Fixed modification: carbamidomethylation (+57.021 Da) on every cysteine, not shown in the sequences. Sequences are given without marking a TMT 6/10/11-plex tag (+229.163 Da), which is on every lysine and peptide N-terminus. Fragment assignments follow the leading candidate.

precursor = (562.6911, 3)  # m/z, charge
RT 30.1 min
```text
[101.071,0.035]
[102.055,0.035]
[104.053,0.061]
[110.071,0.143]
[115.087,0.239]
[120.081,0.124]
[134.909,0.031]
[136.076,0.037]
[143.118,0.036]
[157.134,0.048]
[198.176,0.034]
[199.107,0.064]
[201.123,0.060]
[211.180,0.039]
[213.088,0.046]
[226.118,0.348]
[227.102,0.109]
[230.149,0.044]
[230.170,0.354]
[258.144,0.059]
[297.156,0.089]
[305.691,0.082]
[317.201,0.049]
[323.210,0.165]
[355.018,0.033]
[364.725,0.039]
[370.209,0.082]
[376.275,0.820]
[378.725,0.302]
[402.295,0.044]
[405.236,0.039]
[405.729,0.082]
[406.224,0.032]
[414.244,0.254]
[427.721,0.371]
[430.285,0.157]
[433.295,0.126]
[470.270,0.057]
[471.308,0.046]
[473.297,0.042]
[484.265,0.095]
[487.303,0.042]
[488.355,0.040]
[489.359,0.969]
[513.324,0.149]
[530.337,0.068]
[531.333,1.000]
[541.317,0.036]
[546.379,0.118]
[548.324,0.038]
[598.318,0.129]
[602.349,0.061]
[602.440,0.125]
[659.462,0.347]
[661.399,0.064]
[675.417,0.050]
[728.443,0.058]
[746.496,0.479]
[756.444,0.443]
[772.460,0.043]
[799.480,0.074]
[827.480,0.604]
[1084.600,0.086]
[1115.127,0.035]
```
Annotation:
y1 +K: 376.275
y2 +I: 489.359
y3 +I: 602.440
y4 +G: 659.462
y5 +S: 746.496
b1 +S: 317.201
b2 +I: 430.285
b3 +T: 531.333
b5 +PQ: 756.444
b6 +A: 827.480
b3-H2O: 513.324
a2: 402.295
a5: 728.443
a6: 799.480
internal-TP: 199.107
internal-LS: 201.123
internal-PQ: 226.118
internal-LSG: 258.144
internal-PQA: 297.156
imm. Q: 101.071
whole tag: 230.170
Putative IDs:
* SITPQALSGIIK | 99%
Error: +1.3 ppm
Explained intensity: 63%
Cleavages seen: 10 of 11
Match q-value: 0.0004
Neutral mass: 1685.051 Da
Order not fixed by the main ion series: P4-Q5

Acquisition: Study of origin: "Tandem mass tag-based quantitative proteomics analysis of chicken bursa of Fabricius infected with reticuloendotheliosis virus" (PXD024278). organism=Gallus gallus. The sample: strain: specific-pathogen-free chicken; material: bursa of Fabricius; fraction: 5. The sample was digested using trypsin. Fragment spectra were generated by HCD and measured on Q Exactive Plus.